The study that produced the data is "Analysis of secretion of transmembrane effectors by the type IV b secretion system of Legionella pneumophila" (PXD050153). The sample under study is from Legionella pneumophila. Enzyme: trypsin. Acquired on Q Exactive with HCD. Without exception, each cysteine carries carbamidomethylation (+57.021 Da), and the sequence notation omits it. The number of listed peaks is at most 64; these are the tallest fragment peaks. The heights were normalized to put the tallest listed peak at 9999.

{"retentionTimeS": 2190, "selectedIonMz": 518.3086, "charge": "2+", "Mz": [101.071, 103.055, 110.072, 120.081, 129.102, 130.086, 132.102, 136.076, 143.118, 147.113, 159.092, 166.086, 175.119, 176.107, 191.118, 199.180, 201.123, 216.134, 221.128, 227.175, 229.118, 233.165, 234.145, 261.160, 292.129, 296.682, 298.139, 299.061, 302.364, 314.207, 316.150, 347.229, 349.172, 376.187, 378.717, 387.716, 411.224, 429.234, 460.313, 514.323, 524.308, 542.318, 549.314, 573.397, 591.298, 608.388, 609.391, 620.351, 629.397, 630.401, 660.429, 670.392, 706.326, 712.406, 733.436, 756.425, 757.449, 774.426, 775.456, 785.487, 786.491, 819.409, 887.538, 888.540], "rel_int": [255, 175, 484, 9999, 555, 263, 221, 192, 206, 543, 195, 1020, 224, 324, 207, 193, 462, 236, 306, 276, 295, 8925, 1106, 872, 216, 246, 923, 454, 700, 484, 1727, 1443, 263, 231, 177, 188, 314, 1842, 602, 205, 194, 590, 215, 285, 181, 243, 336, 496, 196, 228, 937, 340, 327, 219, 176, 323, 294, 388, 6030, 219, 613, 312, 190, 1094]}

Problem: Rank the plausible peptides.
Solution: {"FIDSLLLSK": "very strong"}

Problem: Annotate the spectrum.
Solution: 147.113 is y1+, 234.145 is y2+, 347.229 is y3+, 460.313 is y4+, 573.397 is y5+, 660.429 is y6+, 775.456 is y7+, 888.540 is y8+, 261.160 is b2+, 376.187 is b3+, 129.102 is y1-H2O+, 130.086 is y1-NH3+, 216.134 is y2-H2O+, 757.449 is y7-H2O+, 233.165 is a2+, 199.180 is int(LL-CO), 201.123 is int(SL), 227.175 is int(LL), 229.118 is int(ID), 298.139 is int(IDS-H2O), 314.207 is int(SLL), 316.150 is int(IDS), 429.234 is int(IDSL), 120.081 is F immonium